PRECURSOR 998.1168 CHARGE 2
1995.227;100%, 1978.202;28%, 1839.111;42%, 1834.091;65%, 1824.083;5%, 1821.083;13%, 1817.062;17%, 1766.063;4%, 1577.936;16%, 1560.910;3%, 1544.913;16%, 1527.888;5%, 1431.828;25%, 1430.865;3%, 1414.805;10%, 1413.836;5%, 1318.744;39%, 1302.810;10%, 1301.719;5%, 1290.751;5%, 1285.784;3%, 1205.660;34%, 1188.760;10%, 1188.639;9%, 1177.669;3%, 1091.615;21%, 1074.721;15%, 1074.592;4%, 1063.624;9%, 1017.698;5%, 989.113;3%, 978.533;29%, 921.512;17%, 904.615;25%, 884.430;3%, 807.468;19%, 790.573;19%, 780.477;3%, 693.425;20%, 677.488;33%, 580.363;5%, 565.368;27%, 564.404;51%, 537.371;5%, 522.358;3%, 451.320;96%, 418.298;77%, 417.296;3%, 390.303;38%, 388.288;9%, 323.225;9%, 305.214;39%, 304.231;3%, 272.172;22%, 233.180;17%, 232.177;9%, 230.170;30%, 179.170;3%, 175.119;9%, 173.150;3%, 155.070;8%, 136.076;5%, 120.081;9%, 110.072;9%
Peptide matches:
  [+304.2071]-IFQNNGLNLLLK[+304.2071] [0.99]
Modified residues: a TMTpro tag on the N-terminus and a TMTpro tag on K12 | Calculated monoisotopic mass: 1994.2174 Da | Mass error: +0.8 ppm | Cleavages seen: 11 of 11 | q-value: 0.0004 | Source protein: Protein unc-45 homolog B (UNC45B, A0A9F2WF69) | Residues: 173-184 | Organism: Python bivittatus
Peaks accounted for: 451.320: y1 +K[+304.2071] | 564.404: y2 +L | 677.488: y3 +L | 790.573: y4 +L | 904.615: y5 +N | 1017.698: y6 +L | 1074.721: y7 +G | 1188.760: y8 +N | 1302.810: y9 +N | 1430.865: y10 +Q | 1577.936: y11 +F | 418.298: b1 +[+304.2071]-I | 565.368: b2 +F | 693.425: b3 +Q | 807.468: b4 +N | 921.512: b5 +N | 978.533: b6 +G | 1091.615: b7 +L | 1205.660: b8 +N | 1318.744: b9 +L | 1431.828: b10 +L | 1544.913: b11 +L | 1285.784: y9-NH3 | 1560.910: y11-NH3 | 1074.592: b7-NH3 | 1188.639: b8-NH3 | 1301.719: b9-NH3 | 1414.805: b10-NH3 | 1527.888: b11-NH3 | 390.303: a1 | 537.371: a2 | 1063.624: a7 | 1177.669: a8 | 1290.751: a9 | 989.113: precursor-H2O++ | 1995.227: precursor | 120.081: imm(F) | 305.214: tag ion

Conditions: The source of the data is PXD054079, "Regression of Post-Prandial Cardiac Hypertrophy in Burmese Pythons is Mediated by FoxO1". Taxonomy: Python bivittatus. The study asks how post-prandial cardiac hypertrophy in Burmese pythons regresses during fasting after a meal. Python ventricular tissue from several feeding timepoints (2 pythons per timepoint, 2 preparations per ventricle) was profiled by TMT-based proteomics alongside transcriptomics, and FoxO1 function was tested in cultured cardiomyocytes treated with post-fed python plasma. Conditions of this sample: material: heart ventricle tissue; mixed: pooled feeding timepoints (TMT multiplex). Protease for the digest: trypsin. Acquisition was done on Q Exactive HF-X. The peak lists were processed by MaxQuant, which moves fragments of known charge to their 1+ m/z.